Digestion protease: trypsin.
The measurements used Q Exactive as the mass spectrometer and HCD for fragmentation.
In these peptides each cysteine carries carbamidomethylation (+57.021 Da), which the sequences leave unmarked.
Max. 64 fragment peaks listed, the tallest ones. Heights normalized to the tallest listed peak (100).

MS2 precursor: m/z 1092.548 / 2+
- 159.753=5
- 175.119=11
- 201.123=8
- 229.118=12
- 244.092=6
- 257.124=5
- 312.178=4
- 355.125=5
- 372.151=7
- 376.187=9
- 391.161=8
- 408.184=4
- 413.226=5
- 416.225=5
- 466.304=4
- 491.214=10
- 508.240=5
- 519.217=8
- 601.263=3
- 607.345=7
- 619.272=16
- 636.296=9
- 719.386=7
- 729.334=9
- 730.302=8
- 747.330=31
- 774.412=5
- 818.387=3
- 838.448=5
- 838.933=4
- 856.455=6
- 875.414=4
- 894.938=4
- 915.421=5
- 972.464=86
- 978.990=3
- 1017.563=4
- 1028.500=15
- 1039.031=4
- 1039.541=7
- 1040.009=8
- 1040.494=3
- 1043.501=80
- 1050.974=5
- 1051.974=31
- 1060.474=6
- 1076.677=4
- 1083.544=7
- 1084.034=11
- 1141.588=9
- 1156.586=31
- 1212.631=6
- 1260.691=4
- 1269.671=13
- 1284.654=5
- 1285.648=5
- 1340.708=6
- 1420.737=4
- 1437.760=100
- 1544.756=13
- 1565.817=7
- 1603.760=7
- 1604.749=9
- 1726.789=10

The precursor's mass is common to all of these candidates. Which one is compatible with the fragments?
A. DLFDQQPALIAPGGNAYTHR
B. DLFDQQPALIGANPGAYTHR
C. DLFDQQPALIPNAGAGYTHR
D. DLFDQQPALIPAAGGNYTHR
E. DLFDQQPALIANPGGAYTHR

Chosen: A (DLFDQQPALIAPGGNAYTHR). Matching the b and y ions to the spectrum gives 22 for A, 18 for B, 18 for C, 19 for D and 20 for E.

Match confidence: 99%
Marked peaks: 175.119 = y1, 201.123 = a2, 229.118 = b2, 244.092 = int DQ, 257.124 = int QQ, 312.178 = y2, 372.151 = int DQQ, 376.187 = b3, 391.161 = int FDQ, 413.226 = y3, 466.304 = int PALIA, 491.214 = b4, 519.217 = int FDQQ, 601.263 = b5-H2O, 619.272 = b5, 719.386 = y14 2+, 730.302 = b6-NH3, 747.330 = b6, 774.412 = y15-H2O 2+, 818.387 = y7, 838.933 = y16-NH3 2+, 875.414 = y8, 915.421 = b8, 972.464 = y9, 1028.500 = b9, 1043.501 = y10, 1083.544 = precursor-H2O 2+, 1084.034 = precursor-NH3 2+, 1141.588 = b10, 1156.586 = y11, 1212.631 = b11, 1269.671 = y12, 1340.708 = y13, 1420.737 = y14-NH3, 1437.760 = y14, 1565.817 = y15